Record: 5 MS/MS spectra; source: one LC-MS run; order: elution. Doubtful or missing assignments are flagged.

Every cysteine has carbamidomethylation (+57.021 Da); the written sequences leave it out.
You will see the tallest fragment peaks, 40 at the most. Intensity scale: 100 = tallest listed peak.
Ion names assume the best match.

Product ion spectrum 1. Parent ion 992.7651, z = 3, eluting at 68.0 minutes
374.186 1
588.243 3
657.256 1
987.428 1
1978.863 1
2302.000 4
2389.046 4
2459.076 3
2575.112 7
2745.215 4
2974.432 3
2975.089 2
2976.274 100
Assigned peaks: 2302.000 y20 | 2389.046 y21 +S | 2575.112 y23 +DA | 2745.215 y25 +GL | 588.243 b6 | 2976.274 prec
Ranked matches:
1) CAGLDASSCGQEVEEAESKM(+15.99)DFLLEGK, low

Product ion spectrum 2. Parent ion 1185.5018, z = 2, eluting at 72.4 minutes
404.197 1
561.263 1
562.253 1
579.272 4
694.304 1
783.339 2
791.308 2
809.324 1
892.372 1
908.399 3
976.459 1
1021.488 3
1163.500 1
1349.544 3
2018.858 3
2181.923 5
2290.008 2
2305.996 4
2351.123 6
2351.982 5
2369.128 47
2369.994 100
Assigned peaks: 783.339 y7 | 2018.858 y18 | 2181.923 y19 +Y | 579.272 b5 | 561.263 b5-18 | 562.253 b5-17 | 791.308 b7-17 | 2369.994 prec
Ranked matches:
1) TSYNLNDVLSEM(+15.99)GM(+15.99)TDMFGGR, low
2) TSYNLNDVLSEM(+15.99)GMTDM(+15.99)FGGR, very low

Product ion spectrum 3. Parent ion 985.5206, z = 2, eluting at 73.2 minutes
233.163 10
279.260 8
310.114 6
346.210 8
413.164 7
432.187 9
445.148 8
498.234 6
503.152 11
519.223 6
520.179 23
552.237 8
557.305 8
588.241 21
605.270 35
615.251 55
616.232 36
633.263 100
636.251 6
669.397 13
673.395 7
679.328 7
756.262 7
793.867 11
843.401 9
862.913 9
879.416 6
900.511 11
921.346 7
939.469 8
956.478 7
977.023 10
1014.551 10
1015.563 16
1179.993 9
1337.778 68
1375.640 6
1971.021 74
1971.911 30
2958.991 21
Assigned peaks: 900.511 y9 | 1014.551 y10 +N | 1337.778 y13 +PIL | 669.397 y13(2+) | 520.179 b5 | 633.263 b6 +I | 843.401 b8 +PI | 956.478 b9 +L | 445.148 b4-18 | 503.152 b5-17 | 615.251 b6-18 | 616.232 b6-17 | 605.270 a6 | 432.187 internal-TCGI
Ranked matches:
1) SNTCGIPILNGNVIATPTK, high
Chemical formula: C84H144N24O28S; Bond coverage: 5 of 18; Order taken from the database: S1-G5, P7-I8, G11-K19

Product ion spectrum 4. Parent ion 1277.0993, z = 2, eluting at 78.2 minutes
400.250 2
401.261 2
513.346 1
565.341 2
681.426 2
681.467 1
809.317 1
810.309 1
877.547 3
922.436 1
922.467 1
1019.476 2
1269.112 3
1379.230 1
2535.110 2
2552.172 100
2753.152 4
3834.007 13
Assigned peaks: 400.250 y4 | 513.346 y5 +I | 681.426 y7 +PA | 877.547 y9 +PV
Ranked matches:
1) QFFEENNMTYNEEPVPAIPGVK, low

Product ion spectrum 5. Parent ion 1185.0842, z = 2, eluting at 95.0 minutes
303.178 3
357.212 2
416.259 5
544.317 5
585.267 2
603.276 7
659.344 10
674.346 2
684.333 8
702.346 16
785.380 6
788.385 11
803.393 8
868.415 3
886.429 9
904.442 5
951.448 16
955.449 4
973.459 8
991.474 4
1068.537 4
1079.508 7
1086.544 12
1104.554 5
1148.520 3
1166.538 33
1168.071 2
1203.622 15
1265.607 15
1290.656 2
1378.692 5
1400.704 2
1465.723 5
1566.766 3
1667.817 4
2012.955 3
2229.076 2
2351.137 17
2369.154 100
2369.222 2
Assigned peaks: 303.178 y2 +QR | 416.259 y3 +L | 544.317 y4 +Q | 659.344 y5 +D | 788.385 y6 +E | 951.448 y7 +Y | 1079.508 y8 +Q | 1166.538 y9 +S | 1265.607 y10 +V | 1378.692 y11 +L | 1465.723 y12 +S | 1566.766 y13 +T | 1667.817 y14 +T | 2012.955 y17 +MDV | 357.212 b4 | 603.276 b6 +MD | 702.346 b7 +V | 803.393 b8 +T | 904.442 b9 +T | 991.474 b10 +S | 1104.554 b11 +L | 1203.622 b12 +V | 1290.656 b13 +S | 1148.520 y9-18 | 585.267 b6-18 | 684.333 b7-18 | 785.380 b8-18 | 886.429 b9-18 | 973.459 b10-18 | 1086.544 b11-18 | 1400.704 b14-18 | 674.346 a7 | 2369.154 prec
Ranked matches:
1) AATIMDVTTSLVSQYEDQLQR, very high
Chemical formula: C100H165N27O37S; Bond coverage: 15 of 20; Order taken from the database: A1-I4, M5-D6, Q20-R21

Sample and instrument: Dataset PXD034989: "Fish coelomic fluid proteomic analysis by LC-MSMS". Digested with trypsin. Instrument used: timsTOF Pro.